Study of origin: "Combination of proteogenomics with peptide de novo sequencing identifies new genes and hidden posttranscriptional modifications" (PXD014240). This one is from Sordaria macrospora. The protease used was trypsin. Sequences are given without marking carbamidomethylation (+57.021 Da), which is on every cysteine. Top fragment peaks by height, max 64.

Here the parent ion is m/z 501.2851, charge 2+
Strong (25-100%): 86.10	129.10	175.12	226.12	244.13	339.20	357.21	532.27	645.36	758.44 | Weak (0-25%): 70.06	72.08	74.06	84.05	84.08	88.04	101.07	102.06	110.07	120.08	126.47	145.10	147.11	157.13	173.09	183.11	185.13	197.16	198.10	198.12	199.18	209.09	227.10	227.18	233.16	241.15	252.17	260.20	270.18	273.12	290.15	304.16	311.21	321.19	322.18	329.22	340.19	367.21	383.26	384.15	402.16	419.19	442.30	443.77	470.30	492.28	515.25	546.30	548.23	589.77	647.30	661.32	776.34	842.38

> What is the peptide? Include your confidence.
- DKLLIEDR: 0.99

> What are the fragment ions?
175.12 y1 | 290.15 y2 | 419.19 y3 | 532.27 y4 | 645.36 y5 | 758.44 y6 | 443.77 y7++ | 244.13 b2 | 357.21 b3 | 470.30 b4 | 273.12 y2-NH3 | 402.16 y3-NH3 | 515.25 y4-NH3 | 226.12 b2-H2O | 227.10 b2-NH3 | 339.20 b3-H2O | 340.19 b3-NH3 | 88.04 a1 | 329.22 a3 | 442.30 a4 | 492.28 prec-H2O++ | 199.18 internal-LL-CO | 227.18 internal-LL | 84.05 imm. E-H2O | 84.08 imm. K-NH3 | 86.10 imm. L/I | 102.06 imm. E

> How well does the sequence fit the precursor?
Calculated m/z: 501.2849; error: +0.3 ppm.

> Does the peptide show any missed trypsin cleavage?
Cleavage was missed after K2, for a total of 1.